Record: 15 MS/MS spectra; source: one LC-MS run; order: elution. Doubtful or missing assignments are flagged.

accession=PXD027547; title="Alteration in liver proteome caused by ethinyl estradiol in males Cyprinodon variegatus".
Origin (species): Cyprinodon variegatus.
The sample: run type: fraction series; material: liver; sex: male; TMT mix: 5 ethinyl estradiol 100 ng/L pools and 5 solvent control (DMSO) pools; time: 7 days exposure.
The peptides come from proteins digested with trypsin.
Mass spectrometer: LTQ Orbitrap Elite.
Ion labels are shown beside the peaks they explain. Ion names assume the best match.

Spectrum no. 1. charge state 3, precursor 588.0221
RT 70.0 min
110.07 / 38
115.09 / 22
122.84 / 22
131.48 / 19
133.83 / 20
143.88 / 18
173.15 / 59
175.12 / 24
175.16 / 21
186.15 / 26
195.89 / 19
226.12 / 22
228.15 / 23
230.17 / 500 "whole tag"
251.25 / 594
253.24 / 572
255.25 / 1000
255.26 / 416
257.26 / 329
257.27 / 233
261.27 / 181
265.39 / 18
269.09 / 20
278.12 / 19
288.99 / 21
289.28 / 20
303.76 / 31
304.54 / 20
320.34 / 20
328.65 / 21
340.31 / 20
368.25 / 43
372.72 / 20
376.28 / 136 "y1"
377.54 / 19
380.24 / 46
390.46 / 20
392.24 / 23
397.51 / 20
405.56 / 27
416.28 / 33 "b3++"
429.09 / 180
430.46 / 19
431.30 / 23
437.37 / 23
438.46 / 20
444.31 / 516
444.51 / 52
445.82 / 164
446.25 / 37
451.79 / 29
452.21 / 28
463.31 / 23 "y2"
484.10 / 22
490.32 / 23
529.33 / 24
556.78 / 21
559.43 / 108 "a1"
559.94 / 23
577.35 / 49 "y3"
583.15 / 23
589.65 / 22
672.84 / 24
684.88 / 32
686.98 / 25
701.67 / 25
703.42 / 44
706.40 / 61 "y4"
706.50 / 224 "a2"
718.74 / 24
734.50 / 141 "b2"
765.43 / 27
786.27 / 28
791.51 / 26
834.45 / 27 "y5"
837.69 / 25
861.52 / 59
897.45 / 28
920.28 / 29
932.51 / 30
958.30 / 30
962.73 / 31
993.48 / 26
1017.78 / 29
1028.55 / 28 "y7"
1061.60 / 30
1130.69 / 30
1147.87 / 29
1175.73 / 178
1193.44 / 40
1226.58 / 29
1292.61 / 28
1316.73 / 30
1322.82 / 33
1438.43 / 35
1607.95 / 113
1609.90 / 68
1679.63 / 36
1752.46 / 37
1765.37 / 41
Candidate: [+229.1629]-K[+229.1629]FPPQENSK[+229.1629]
Confidence: probable, 90%
Could also be: -
Mass error: +2.9 ppm
Bonds covered: 7 of 8
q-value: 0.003
Precursor neutral mass: 1761.044 Da

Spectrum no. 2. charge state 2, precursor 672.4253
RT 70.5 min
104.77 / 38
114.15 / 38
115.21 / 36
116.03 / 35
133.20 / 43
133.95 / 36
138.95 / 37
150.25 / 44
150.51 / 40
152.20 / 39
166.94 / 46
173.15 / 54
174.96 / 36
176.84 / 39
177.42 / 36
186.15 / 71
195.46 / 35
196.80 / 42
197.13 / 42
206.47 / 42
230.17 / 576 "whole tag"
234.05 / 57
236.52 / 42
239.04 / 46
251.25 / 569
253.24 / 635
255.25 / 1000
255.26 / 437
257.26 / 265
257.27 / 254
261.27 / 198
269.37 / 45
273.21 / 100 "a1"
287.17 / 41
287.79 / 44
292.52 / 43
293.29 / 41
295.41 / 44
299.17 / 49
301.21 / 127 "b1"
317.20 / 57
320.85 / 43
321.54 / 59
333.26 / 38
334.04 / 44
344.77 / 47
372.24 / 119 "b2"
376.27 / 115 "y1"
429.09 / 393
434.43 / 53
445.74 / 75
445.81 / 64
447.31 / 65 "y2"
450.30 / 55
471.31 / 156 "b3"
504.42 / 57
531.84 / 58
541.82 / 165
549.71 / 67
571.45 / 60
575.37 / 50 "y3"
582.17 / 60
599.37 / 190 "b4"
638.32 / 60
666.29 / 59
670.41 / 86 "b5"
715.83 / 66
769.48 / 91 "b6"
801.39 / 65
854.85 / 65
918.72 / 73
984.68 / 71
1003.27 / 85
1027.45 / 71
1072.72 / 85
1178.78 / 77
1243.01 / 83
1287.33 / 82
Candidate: [+229.1629]-AAVQAVQAK[+229.1629]
Confidence: probable, 90%
Could also be: -
Mass error: +1.6 ppm
Bonds covered: 8 of 8
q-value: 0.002
Precursor neutral mass: 1342.836 Da

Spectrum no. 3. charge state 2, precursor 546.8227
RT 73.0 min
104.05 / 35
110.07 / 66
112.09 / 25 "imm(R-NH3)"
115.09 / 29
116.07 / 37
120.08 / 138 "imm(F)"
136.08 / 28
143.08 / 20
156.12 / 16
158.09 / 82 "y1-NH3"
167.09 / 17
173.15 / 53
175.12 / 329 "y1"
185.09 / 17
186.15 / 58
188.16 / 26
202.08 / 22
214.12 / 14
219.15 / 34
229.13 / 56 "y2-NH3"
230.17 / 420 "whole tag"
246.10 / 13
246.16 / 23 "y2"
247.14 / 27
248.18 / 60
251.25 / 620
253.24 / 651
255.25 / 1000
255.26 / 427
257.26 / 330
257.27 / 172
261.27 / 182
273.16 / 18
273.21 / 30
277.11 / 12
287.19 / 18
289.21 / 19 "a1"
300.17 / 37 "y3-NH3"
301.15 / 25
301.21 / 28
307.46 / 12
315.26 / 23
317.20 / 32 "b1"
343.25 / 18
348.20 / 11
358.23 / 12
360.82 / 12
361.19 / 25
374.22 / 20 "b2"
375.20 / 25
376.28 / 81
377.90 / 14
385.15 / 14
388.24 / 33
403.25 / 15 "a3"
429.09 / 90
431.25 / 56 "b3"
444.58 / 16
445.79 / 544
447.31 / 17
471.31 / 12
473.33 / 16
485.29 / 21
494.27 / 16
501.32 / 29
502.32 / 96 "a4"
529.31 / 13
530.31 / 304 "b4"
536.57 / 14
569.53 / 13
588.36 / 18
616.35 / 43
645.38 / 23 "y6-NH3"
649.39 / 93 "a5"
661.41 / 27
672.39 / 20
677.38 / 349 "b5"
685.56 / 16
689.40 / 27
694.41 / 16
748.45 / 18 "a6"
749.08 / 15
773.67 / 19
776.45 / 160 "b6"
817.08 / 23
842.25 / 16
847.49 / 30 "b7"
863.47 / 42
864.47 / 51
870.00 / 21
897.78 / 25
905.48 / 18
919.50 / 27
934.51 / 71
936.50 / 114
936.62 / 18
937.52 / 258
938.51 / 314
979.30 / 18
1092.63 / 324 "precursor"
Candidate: [+229.1629]-SGGVFVAAR
Confidence: probable, 95%
Could also be: -
Mass error: +1.7 ppm
Bonds covered: 8 of 8
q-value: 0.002
Precursor neutral mass: 1091.631 Da

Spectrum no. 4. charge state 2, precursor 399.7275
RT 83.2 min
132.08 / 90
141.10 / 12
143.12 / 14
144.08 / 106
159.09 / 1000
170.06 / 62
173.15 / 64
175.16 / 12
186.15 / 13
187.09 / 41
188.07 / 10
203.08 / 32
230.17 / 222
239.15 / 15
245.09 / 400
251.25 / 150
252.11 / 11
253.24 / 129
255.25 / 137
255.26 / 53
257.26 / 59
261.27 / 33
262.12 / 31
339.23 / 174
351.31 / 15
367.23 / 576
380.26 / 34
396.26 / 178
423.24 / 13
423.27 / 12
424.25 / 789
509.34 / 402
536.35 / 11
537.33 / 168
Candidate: unidentified
Precursor neutral mass: 797.440 Da

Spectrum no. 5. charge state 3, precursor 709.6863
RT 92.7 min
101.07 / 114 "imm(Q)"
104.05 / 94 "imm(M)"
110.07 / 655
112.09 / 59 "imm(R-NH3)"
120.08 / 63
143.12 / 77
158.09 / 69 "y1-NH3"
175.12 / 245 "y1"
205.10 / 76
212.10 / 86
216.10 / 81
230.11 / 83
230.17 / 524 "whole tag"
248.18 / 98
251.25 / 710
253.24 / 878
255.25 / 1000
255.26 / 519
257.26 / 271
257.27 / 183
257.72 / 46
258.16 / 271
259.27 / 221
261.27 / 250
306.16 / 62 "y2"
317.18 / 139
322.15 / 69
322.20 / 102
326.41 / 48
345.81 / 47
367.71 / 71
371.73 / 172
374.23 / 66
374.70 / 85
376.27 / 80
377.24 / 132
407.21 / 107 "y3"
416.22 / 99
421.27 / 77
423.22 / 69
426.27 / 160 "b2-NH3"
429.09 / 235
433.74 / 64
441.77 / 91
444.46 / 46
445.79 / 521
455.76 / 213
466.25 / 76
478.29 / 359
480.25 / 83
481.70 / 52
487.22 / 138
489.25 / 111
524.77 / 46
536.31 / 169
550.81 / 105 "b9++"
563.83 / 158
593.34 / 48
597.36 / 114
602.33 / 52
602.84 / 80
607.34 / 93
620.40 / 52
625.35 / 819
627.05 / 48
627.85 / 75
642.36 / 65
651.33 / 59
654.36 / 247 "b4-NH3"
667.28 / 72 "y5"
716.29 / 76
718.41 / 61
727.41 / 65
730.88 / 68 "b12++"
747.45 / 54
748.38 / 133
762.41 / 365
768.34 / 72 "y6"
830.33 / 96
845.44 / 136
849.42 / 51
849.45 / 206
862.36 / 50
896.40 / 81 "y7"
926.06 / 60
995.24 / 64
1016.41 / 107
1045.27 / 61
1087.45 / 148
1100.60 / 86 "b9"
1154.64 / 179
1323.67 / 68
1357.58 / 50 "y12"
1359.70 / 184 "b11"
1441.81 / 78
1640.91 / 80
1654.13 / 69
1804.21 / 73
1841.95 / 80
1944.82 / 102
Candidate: [+229.1629]-GRPMVVSSGMQTMETMR
Confidence: probable, 90%
Could also be: -
Mass error: +3.0 ppm
Bonds covered: 8 of 16
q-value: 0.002
Precursor neutral mass: 2126.037 Da
Another precursor seems to contribute: [+229.1629]-C[+57.0215]K[+229.1629]YPFQPPDC[+57.0215]K[+229.1629], 3+, precursor 709.72. Ions: y1 376.27, y2 536.31, y3 651.33, b2 747.45, y4 748.38, y5 845.44, b5 1154.64

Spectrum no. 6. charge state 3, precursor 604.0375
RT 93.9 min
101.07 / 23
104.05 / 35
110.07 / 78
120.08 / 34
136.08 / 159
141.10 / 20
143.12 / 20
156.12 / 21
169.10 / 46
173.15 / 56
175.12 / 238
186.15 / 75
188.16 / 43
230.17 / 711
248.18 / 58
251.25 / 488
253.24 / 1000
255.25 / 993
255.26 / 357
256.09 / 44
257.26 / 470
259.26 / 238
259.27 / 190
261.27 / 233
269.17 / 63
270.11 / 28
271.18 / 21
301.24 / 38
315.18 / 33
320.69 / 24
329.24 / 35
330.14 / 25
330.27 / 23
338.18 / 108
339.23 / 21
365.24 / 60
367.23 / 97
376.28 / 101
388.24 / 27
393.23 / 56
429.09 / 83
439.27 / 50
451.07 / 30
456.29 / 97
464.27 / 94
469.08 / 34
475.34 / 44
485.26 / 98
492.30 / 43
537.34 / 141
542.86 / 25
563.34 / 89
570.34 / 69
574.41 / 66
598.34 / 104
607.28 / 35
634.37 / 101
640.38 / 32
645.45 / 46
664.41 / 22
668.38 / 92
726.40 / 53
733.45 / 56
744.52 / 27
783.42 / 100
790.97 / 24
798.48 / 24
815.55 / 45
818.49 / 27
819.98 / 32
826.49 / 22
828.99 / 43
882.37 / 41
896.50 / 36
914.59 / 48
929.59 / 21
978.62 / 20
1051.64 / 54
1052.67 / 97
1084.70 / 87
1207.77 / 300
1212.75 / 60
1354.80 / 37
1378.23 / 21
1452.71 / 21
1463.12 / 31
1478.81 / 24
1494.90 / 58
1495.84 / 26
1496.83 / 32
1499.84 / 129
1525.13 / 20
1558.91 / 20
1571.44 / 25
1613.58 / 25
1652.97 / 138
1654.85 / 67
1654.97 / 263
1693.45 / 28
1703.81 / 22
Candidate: unknown
Precursor neutral mass: 1809.091 Da

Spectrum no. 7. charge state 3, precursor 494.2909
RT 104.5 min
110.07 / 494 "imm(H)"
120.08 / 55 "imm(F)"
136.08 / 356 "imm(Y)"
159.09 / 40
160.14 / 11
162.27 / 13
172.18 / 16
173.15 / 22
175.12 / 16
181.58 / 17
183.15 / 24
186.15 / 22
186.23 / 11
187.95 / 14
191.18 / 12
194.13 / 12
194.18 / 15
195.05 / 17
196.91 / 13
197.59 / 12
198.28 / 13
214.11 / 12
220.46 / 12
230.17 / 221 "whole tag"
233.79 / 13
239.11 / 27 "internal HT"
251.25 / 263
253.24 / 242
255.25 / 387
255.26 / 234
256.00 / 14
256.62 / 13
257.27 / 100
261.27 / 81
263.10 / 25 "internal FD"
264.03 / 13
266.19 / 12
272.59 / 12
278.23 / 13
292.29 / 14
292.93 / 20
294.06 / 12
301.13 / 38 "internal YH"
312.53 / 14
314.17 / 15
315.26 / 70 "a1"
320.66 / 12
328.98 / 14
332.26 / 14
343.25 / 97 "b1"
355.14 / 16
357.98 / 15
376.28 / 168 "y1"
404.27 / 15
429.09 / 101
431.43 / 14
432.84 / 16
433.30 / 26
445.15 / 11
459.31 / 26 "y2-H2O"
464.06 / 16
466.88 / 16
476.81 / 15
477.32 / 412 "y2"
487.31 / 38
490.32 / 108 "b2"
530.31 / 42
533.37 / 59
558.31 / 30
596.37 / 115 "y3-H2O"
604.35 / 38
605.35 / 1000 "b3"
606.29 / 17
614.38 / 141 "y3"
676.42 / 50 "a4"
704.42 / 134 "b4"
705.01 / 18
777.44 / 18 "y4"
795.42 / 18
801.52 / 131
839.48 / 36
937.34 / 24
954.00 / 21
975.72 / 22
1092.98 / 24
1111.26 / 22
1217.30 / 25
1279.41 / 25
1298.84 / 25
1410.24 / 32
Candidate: [+229.1629]-LFDVYHTK[+229.1629]
Confidence: confident, 98%
Could also be: -
Mass error: +1.2 ppm
Bonds covered: 7 of 7
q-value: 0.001
Precursor neutral mass: 1479.851 Da

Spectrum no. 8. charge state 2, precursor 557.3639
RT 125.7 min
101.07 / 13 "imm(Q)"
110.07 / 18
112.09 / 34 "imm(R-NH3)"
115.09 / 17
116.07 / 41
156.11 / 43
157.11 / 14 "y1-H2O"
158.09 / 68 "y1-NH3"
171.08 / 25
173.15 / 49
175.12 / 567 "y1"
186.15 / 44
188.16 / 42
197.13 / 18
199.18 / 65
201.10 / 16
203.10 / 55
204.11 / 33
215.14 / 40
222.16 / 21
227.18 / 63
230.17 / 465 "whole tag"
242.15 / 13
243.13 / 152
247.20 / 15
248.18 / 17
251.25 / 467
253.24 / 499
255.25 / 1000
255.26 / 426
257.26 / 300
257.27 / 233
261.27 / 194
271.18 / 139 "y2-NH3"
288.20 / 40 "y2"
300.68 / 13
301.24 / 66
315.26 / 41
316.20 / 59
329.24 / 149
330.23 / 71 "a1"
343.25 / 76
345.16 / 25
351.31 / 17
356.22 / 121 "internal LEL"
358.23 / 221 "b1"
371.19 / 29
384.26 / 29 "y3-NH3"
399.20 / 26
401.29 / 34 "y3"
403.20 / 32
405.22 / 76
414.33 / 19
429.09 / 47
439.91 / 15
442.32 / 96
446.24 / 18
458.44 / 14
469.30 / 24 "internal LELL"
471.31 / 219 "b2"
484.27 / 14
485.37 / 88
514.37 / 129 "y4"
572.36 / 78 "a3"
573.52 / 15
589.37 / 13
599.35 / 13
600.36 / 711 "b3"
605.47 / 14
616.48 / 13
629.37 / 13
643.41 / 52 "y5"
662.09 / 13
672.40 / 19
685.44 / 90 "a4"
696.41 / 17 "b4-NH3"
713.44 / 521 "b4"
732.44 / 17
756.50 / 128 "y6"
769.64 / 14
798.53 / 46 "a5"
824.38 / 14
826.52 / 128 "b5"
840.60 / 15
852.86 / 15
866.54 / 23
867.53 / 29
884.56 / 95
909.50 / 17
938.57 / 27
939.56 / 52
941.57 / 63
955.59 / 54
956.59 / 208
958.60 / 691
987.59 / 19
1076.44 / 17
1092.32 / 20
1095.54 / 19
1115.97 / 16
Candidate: [+229.1629]-QLELLLR
Confidence: probable, 90%
Could also be: -
Mass error: +1.1 ppm
Bonds covered: 6 of 6
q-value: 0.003
Precursor neutral mass: 1112.713 Da

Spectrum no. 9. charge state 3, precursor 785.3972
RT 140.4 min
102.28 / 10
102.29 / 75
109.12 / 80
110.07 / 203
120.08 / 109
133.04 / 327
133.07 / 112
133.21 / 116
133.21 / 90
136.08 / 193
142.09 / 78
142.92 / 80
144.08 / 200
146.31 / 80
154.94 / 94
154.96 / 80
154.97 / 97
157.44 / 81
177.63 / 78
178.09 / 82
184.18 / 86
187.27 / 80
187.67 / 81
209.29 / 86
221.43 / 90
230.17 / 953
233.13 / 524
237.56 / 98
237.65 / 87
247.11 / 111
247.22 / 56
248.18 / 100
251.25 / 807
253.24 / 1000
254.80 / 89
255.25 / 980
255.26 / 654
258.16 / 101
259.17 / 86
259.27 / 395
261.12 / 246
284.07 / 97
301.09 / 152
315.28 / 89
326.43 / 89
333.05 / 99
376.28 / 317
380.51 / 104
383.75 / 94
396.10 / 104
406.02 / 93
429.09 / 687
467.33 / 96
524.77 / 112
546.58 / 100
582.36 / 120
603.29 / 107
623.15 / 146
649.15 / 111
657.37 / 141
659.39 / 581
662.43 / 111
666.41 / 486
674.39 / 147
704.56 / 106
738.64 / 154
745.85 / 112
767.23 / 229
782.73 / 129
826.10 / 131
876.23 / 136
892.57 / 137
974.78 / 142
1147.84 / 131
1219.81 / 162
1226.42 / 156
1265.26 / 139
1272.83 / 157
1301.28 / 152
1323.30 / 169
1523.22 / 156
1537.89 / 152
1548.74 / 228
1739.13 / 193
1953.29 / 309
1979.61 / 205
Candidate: not identified
Precursor neutral mass: 2353.170 Da

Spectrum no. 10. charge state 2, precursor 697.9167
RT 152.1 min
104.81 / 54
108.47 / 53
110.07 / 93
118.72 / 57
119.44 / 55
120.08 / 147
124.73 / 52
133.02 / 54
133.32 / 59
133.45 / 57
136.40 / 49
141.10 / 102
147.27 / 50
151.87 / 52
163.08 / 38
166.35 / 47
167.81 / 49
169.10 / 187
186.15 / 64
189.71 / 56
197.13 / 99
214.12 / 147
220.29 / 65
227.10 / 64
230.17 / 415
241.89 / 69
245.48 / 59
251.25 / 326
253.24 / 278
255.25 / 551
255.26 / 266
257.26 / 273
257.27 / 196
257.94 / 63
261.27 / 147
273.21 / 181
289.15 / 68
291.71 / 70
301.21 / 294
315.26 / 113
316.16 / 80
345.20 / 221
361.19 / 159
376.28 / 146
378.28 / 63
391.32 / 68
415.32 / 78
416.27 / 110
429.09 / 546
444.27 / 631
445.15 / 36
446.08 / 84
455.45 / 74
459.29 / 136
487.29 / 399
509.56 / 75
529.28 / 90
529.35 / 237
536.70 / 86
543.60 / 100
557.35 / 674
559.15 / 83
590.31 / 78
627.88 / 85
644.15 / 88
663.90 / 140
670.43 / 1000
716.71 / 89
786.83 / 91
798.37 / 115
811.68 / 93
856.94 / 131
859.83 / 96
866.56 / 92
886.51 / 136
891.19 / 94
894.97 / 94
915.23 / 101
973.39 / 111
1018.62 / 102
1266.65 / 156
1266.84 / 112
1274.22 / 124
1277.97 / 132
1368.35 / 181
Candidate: no confident match
Precursor neutral mass: 1393.819 Da

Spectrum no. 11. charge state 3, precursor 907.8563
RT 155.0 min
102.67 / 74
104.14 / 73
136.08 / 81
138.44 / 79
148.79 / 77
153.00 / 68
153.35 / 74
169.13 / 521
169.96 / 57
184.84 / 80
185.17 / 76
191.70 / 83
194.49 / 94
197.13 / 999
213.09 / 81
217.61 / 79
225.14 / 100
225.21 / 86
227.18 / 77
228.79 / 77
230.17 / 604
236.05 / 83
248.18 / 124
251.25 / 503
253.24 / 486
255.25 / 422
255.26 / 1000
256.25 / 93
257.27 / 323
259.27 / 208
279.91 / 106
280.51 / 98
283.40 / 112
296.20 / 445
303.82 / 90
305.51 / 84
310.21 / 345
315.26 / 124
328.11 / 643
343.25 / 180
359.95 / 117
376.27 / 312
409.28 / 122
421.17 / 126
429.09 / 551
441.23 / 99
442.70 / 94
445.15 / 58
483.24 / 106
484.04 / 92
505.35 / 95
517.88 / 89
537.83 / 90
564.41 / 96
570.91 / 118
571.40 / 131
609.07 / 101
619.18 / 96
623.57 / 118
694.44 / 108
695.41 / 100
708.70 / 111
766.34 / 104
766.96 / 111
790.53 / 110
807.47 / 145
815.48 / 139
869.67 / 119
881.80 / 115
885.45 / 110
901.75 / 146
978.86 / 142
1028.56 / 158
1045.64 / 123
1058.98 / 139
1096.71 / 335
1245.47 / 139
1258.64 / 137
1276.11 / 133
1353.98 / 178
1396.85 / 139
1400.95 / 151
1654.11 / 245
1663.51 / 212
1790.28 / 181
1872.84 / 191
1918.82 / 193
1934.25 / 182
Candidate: no confident match
Precursor neutral mass: 2720.547 Da

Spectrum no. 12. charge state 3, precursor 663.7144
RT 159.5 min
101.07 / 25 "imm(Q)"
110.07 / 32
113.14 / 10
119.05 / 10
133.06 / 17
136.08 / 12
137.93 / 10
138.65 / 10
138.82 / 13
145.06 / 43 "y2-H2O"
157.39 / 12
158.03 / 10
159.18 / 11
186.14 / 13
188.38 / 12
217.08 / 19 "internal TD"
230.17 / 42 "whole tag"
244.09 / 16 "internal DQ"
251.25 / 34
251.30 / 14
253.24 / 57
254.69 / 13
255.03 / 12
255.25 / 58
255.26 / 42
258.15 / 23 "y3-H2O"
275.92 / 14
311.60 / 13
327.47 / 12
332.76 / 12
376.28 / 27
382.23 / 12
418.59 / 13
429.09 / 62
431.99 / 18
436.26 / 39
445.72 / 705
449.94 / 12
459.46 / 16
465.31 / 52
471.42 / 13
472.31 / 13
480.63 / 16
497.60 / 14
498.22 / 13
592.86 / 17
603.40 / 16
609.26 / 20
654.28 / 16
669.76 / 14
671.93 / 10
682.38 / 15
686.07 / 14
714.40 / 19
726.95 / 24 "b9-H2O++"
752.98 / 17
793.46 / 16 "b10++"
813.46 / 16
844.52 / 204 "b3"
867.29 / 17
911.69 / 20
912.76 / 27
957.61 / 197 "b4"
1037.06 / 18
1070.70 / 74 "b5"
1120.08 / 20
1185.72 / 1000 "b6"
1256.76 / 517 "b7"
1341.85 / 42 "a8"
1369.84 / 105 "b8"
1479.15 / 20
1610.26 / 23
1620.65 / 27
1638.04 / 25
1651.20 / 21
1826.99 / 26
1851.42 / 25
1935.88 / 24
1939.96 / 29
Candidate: [+229.1629]-K[+229.1629]QELIDALTDQLGS
Confidence: likely, 80%
Could also be: -
Precursor neutral mass: 1988.121 Da

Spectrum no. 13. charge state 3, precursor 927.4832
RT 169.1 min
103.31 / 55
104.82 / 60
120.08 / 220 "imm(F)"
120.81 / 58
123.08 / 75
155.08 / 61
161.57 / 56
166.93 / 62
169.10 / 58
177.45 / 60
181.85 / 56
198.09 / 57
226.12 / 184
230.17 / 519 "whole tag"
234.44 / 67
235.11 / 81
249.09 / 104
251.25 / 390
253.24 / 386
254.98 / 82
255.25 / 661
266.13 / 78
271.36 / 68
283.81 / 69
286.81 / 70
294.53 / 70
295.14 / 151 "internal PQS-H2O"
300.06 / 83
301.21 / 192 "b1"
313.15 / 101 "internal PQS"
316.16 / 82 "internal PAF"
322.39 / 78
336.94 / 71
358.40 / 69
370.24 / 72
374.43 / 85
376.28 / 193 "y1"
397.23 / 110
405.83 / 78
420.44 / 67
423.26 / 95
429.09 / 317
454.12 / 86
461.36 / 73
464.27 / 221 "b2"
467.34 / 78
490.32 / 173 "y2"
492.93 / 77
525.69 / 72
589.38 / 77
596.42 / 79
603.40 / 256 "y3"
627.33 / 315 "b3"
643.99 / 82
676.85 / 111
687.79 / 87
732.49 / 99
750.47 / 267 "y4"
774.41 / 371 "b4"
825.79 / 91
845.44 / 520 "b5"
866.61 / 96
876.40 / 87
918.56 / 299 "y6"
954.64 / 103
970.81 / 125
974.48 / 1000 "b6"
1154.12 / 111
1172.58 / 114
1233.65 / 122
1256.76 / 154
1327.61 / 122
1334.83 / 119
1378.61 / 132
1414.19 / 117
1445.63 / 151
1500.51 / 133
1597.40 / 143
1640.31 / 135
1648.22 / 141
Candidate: [+229.1629]-AYYFAEPQSVDFTNPAFLNK[+229.1629]
Confidence: confident, 99%
Could also be: -
Mass error: +0.5 ppm
Bonds covered: 11 of 19
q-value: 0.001
Precursor neutral mass: 2779.428 Da

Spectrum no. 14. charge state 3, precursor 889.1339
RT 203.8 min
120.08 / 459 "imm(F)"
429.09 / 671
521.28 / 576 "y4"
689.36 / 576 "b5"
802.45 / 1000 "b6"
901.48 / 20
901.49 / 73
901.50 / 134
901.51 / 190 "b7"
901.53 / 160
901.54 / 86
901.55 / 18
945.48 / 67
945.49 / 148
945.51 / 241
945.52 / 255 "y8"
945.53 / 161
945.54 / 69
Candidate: [+229.1629]-DSLGSLVGDQLFVC[+57.0215]PVLDFAQR
Confidence: possible, 60%
Could also be: -
Precursor neutral mass: 2664.380 Da

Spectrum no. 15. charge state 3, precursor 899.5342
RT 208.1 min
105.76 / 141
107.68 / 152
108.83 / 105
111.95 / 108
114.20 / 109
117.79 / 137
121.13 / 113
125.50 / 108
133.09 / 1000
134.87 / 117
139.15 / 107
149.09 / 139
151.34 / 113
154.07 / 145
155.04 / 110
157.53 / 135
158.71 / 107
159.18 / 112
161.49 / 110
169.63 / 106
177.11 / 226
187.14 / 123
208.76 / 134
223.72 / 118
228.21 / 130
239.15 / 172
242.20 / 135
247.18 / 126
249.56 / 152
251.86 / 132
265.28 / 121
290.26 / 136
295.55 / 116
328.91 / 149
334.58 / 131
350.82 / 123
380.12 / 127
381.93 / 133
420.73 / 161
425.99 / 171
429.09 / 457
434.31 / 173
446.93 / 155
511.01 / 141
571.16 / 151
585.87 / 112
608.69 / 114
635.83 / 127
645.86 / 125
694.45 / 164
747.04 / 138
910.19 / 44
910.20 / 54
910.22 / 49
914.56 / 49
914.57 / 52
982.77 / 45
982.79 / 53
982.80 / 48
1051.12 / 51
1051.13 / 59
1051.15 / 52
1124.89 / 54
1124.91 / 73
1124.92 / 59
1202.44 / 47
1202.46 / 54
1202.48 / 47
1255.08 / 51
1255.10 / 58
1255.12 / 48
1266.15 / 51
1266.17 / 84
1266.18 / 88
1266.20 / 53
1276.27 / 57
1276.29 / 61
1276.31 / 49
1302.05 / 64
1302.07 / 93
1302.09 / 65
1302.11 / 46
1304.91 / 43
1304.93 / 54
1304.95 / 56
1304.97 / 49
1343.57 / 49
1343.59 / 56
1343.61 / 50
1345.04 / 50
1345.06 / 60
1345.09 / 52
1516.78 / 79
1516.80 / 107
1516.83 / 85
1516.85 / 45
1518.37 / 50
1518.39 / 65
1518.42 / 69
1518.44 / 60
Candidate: not identified
Precursor neutral mass: 2695.581 Da